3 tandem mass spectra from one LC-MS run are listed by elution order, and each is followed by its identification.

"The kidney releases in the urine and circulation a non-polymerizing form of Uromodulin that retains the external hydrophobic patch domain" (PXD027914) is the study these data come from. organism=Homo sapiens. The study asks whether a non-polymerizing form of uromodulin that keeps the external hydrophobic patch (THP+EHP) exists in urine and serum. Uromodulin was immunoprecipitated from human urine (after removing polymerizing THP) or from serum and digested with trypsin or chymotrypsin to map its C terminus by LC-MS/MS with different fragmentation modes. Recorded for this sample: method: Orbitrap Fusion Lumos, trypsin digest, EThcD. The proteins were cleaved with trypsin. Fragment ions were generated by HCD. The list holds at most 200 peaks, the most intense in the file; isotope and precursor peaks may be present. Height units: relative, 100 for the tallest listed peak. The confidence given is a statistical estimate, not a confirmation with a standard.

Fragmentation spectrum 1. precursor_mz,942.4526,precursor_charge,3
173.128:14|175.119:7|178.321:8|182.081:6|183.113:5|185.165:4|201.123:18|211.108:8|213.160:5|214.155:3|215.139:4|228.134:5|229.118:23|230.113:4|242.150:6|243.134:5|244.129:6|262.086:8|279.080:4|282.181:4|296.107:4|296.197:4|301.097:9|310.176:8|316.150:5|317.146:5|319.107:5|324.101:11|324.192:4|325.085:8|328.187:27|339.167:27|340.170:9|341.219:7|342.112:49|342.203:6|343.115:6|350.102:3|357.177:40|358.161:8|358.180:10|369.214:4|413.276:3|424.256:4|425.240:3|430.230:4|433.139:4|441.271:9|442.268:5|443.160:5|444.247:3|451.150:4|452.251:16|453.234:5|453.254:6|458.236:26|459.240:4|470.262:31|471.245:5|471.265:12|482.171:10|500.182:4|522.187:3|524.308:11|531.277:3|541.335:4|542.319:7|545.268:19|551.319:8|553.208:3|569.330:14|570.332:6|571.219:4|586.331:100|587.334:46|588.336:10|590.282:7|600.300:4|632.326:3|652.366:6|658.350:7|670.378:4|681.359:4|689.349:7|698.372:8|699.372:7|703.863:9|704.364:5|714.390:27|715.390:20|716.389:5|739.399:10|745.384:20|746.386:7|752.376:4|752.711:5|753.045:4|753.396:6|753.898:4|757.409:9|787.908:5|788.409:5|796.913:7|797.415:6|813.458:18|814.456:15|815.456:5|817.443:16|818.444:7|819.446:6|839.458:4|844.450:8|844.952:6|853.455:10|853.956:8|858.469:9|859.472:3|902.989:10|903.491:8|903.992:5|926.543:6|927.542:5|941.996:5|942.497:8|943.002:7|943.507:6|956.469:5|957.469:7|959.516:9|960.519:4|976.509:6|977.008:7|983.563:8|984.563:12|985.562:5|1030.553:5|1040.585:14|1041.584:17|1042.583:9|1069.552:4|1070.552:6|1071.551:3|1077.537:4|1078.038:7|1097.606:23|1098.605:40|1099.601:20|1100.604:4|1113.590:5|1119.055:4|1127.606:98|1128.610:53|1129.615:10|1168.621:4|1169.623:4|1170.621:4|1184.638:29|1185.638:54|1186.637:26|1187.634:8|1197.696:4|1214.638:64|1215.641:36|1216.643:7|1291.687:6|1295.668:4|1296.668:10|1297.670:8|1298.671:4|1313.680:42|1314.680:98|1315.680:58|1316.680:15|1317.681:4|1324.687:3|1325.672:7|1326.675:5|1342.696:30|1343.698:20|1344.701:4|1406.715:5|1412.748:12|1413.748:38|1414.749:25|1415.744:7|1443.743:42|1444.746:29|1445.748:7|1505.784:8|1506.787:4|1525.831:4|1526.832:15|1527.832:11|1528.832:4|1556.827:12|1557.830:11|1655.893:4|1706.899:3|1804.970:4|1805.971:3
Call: TVDKSTGKPTLYN[Deamidated]VSLVM[Oxidation]SDTAGTC[Carbamidomethyl]Y (0.90)
Error: +7.5 ppm | Protein: Immunoglobulin mu heavy chain (P0DOX6) | Precursor neutral mass: 2824.336 Da | Stretches of unproven order: T1-V2, P9-Y12, S19-D20
Peak annotations:
342.112 → y2
201.123 → b2
817.443 → b8
173.128 → a2
324.101 → y2-18
902.989 → b17^2+
482.171 → y4-18
853.455 → b16^2+
703.863 → b13^2+
903.491 → b17^2+ iso1
1505.784 → b14
853.956 → b16^2+ iso1
844.450 → b16-18^2+
977.008 → b18^2+ iso1
818.444 → b8 iso1
689.349 → b7
796.913 → b15^2+
1078.038 → b20^2+ iso1
343.115 → y2 iso1
182.081 → y1
819.446 → b8 iso2
797.415 → b15^2+ iso1
844.952 → b16-18^2+ iso1
1291.687 → b12
753.396 → b14^2+
976.509 → b18^2+
787.908 → b15-18^2+
443.160 → y3
183.113 → b2-18
788.409 → b15-18^2+ iso1
903.992 → b17^2+ iso2
704.364 → b13^2+ iso1
316.150 → b3
1406.715 → b13
571.219 → y5
1506.787 → b14 iso1
1804.970 → b17
753.898 → b14^2+ iso1
1077.537 → b20^2+
500.182 → y4
1119.055 → b21-18^2+
1805.971 → b17 iso1
632.326 → b6
444.247 → b4
531.277 → b5
553.208 → y5-18

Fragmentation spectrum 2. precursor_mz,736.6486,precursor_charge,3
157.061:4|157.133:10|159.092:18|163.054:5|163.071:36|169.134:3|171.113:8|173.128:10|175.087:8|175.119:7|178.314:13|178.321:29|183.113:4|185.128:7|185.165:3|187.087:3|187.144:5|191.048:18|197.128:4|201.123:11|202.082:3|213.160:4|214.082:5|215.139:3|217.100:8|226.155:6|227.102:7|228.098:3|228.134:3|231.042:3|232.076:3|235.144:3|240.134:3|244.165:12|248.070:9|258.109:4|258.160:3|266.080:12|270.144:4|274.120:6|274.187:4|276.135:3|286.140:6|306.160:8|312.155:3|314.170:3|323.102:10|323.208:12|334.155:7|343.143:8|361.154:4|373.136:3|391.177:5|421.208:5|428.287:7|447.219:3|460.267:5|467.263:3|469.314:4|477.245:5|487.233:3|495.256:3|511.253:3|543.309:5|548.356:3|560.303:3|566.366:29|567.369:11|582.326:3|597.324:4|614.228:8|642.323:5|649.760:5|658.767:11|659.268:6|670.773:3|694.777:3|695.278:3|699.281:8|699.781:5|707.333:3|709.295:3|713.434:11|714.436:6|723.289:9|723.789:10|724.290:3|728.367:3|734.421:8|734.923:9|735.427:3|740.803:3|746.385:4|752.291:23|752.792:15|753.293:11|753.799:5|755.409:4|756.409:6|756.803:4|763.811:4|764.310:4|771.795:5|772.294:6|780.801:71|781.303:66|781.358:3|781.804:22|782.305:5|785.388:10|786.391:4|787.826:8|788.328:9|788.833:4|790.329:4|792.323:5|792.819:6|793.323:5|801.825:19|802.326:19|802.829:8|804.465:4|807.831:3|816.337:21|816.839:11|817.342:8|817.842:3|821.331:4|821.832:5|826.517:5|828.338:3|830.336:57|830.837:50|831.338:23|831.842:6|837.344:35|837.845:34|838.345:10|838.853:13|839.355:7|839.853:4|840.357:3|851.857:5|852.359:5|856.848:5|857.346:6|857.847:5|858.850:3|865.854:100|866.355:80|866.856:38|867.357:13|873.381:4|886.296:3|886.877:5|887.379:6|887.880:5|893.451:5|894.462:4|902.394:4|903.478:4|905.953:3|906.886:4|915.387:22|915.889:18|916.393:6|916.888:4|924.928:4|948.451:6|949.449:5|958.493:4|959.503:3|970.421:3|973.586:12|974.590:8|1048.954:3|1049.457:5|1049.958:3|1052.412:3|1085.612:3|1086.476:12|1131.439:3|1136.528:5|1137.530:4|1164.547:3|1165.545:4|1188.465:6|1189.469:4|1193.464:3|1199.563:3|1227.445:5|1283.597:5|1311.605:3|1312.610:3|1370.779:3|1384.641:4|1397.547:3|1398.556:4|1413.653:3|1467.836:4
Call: FWGFHDC[Carbamidomethyl]THQEDVAVIC[Carbamidomethyl]S (0.99)
Error: +1.8 ppm | Protein: CD5 antigen-like (CD5L, O43866) | Precursor neutral mass: 2206.924 Da | Specificity: one end was not made by the enzyme | Stretches of unproven order: F1-W2, F4-D6, C7-H9, C17-S18
Peak annotations:
865.854 → b14^2+
866.355 → b14^2+ iso1
780.801 → b12^2+
781.303 → b12^2+ iso1
830.336 → b13^2+
830.837 → b13^2+ iso1
866.856 → b14^2+ iso2
831.338 → b13^2+ iso2
915.387 → b15^2+
781.804 → b12^2+ iso2
915.889 → b15^2+ iso1
159.092 → imm W
867.357 → b14^2+ iso3
266.080 → y2
658.767 → b10^2+
723.789 → b11^2+ iso1
723.289 → b11^2+
248.070 → y2-18
306.160 → a2
334.155 → b2
831.842 → b13^2+ iso3
286.140 → DVA internal
916.393 → b15^2+ iso2
857.346 → b14-17^2+
1188.465 → b9
772.294 → b12-17^2+
659.268 → b10^2+ iso1
391.177 → b3
857.847 → b14-17^2+ iso1
649.760 → b10-18^2+
821.832 → b13-18^2+ iso1
782.305 → b12^2+ iso3
856.848 → b14-18^2+
771.795 → b12-18^2+
790.329 → b6
361.154 → y3-18
916.888 → b15^2+ iso3
1189.469 → b9 iso1
821.331 → b13-18^2+
724.290 → b11^2+ iso2
373.136 → QED internal

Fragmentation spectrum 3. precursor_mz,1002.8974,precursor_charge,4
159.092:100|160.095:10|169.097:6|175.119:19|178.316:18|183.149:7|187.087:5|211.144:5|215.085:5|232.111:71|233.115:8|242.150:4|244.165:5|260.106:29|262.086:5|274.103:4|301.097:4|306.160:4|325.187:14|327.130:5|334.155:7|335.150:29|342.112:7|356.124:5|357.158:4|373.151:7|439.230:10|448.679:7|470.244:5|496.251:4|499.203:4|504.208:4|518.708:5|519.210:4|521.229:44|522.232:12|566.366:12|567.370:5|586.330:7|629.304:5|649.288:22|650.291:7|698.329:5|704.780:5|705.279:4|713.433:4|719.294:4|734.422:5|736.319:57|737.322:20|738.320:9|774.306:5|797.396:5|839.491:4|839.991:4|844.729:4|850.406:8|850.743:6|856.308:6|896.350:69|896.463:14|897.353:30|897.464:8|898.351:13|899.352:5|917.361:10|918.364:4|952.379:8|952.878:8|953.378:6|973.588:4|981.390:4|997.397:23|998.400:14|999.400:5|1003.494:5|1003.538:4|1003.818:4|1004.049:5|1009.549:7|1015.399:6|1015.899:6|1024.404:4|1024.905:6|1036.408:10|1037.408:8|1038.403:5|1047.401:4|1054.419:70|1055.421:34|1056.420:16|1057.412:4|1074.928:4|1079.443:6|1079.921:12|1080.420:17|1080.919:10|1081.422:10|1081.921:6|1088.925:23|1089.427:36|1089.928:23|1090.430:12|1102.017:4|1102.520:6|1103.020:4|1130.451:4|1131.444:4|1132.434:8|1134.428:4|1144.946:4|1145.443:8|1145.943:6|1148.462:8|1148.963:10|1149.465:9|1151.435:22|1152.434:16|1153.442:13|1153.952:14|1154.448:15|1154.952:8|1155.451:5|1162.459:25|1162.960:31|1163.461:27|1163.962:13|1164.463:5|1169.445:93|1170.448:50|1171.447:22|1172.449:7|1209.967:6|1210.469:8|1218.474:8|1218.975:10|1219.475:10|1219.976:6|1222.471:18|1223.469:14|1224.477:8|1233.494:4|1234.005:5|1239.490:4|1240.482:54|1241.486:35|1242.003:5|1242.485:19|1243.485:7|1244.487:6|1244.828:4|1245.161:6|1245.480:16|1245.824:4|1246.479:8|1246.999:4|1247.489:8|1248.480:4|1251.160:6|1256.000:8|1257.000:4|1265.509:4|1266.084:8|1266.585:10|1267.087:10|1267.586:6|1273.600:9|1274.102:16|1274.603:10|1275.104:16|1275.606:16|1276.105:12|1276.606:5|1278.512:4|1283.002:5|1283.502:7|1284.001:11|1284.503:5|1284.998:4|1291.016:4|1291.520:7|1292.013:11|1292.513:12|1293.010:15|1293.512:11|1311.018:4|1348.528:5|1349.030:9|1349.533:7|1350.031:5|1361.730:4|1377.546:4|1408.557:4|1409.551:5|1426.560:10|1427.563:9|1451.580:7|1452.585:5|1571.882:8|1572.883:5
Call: C[Carbamidomethyl]VPLNNGC[Carbamidomethyl]GC[Carbamidomethyl]WAN[Deamidated]GTYHEAGSEFWADGTC[Carbamidomethyl]SQWC[Carbamidomethyl]R (0.85); alternatively anything else (0.15)
Error: +0.0 ppm | Protein: IgGFc-binding protein (FCGBP, Q9Y6R7) | Precursor neutral mass: 4007.560 Da | Stretches of unproven order: C1-V2, G7-C10, W11-E22
Peak annotations:
159.092 → imm W
1169.445 → y9
232.111 → a2
1054.419 → y8
896.350 → y6
736.319 → y5
1240.482 → y10
1170.448 → y9 iso1
521.229 → y3
1241.486 → y10 iso1
1055.421 → y8 iso1
897.353 → y6 iso1
335.150 → y2
260.106 → b2
997.397 → y7
1151.435 → y9-18
1171.447 → y9 iso2
649.288 → y4
737.322 → y5 iso1
1242.485 → y10 iso2
175.119 → y1
1222.471 → y10-18
1152.434 → y9-18 iso1
1056.420 → y8 iso2
1154.448 → y9-18 iso3
325.187 → PLN internal
1223.469 → y10-18 iso1
998.400 → y7 iso1
1153.442 → y9-18 iso2
898.351 → y6 iso2
522.232 → y3 iso1
1284.001 → b23-18^2+ iso2
160.095 → imm W iso1
1218.975 → b22^2+ iso1
1036.408 → y8-18
1426.560 → y11
1219.475 → b22^2+ iso2
439.230 → PLNN internal
1427.563 → y11 iso1
738.320 → y5 iso2
1145.443 → b21-17^2+
1224.477 → y10-18 iso2
1132.434 → b10
1218.474 → b22^2+
1037.408 → y8-18 iso1
1210.469 → b22-17^2+ iso1
233.115 → a2 iso1
1243.485 → y10 iso3
183.149 → PL-28 internal
373.151 → WAN[Deamidated] internal
650.291 → y4 iso1
1283.502 → b23-18^2+ iso1
448.679 → y6^2+
1172.449 → y9 iso3
334.155 → FW internal
1015.399 → y17-17^2+
1145.943 → b21-17^2+ iso1
1209.967 → b22-17^2+
1219.976 → b22^2+ iso3
1015.899 → y17-17^2+ iso1
1038.403 → y8-18 iso2
211.144 → PL internal
1284.503 → b23-18^2+ iso3
999.400 → y7 iso2
1283.002 → b23-18^2+
470.244 → b4
698.329 → b6
704.780 → y11-18^2+
262.086 → TC[Carbamidomethyl] internal
518.708 → y8-18^2+
1409.551 → y11-18 iso1
899.352 → y6 iso3
705.279 → y11-18^2+ iso1
274.103 → N[Deamidated]GT internal
499.203 → y7^2+
306.160 → FW-28 internal
496.251 → PLNNG internal
1408.557 → y11-18
1144.946 → b21-18^2+
357.158 → b3
719.294 → y5-17
519.210 → y8-18^2+ iso1